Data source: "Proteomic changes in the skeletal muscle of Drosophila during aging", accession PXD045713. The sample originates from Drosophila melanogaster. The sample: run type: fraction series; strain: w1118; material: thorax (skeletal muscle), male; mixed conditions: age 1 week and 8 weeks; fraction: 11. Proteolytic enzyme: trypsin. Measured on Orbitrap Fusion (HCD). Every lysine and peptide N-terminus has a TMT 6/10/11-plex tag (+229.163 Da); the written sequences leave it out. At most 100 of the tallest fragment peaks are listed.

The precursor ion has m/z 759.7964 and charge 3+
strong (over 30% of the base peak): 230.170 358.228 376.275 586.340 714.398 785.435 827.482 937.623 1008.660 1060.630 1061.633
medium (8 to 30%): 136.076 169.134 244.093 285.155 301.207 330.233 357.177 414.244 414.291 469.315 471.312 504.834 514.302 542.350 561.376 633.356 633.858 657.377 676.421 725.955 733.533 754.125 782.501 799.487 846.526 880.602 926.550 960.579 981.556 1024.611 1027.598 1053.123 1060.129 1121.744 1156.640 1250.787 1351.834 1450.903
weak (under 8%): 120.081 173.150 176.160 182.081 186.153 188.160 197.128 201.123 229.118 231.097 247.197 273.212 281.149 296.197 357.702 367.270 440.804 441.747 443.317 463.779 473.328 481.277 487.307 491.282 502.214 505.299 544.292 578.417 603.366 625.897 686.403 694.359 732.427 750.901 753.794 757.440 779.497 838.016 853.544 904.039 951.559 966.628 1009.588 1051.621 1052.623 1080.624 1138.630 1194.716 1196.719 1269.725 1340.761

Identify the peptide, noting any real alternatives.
{"QLDQLVTELAGFKK": 0.99}

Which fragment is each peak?
y_1+ +K 376.275, y_2+ +K 733.533, y_2++ 367.270, y_3+ +F 880.602, y_3++ 440.804, y_4+ +G 937.623, y_4++ 469.315, y_5+ +A 1008.660, y_5++ 504.834, y_6+ +L 1121.744, y_6++ 561.376, y_7+ +E 1250.787, y_7++ 625.897, y_8+ +T 1351.834, y_8++ 676.421, y_9+ +V 1450.903, y_9++ 725.955, y_10++ +L 782.501, y_11++ +Q 846.526, y_12++ +D 904.039, y_13++ +L 960.579, b_1+ +Q 358.228, b_2+ +L 471.312, b_3+ +D 586.340, b_4+ +Q 714.398, b_5+ +L 827.482, b_6+ +V 926.550, b_7+ +T 1027.598, b_8+ +E 1156.640, b_9+ +L 1269.725, b_10+ +A 1340.761, b_13++ +GFK 951.559, y_11-NH3++ 838.016, b_7-H2O+ 1009.588, b_8-H2O+ 1138.630, a_1+ 330.233, a_2+ 443.317, a_4+ 686.403, a_5+ 799.487, prec-H2O+++ 753.794, prec-NH3+++ 754.125, VT internal 201.123, LD internal 229.118, TE internal 231.097, DQ internal 244.093, LDQ internal 357.177, F immonium 120.081, intact tag 230.170

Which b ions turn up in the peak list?
b1, b2, b3, b4, b5, b6, b7, b8, b9, b10 and b13.

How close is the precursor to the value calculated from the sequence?
The m/z calculates to 759.7977, so the error is -1.7 ppm.

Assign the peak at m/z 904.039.
Peak m/z 904.039 -> y_12++: the last 12 residues (DQLVTELAGFKK), charge 2+.

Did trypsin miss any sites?
No cut occurred after K13, so the count is 1.